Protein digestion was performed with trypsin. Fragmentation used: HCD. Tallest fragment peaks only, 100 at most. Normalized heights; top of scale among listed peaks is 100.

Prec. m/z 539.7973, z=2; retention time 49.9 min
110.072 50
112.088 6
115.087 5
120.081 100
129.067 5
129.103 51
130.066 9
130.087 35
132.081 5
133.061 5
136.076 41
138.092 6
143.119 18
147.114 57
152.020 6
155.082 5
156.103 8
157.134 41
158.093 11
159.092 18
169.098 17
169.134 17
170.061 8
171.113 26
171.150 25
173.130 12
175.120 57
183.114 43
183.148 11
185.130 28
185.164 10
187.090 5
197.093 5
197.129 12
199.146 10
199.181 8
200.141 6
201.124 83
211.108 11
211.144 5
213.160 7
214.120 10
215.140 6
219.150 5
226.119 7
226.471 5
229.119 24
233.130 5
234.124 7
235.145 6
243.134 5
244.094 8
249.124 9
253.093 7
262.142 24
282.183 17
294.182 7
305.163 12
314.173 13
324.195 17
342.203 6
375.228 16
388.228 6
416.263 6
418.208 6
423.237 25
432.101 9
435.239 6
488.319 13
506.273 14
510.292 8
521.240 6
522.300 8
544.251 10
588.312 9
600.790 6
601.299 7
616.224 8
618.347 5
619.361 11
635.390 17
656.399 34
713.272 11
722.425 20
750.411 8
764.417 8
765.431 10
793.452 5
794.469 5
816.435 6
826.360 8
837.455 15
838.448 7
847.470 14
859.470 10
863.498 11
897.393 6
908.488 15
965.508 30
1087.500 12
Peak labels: y1 +R at 175.120, y4 +LLS at 488.319, y5 +F at 635.390, y6 +S at 722.425, y7 +D at 837.455, y8 +A at 908.488, y9 +G at 965.508, b2 +LG at 171.113, y1-NH3 at 158.093, a2 at 143.119, int(GAD) at 244.094, immonium R-NH3 at 112.088, immonium F at 120.081
Candidate: LGADSFLLSR (confidence 50%); else LGADSFLISR (confidence 50%)
These differ only by I and L, which have the same mass.
Measured neutral mass: 1077.580 Da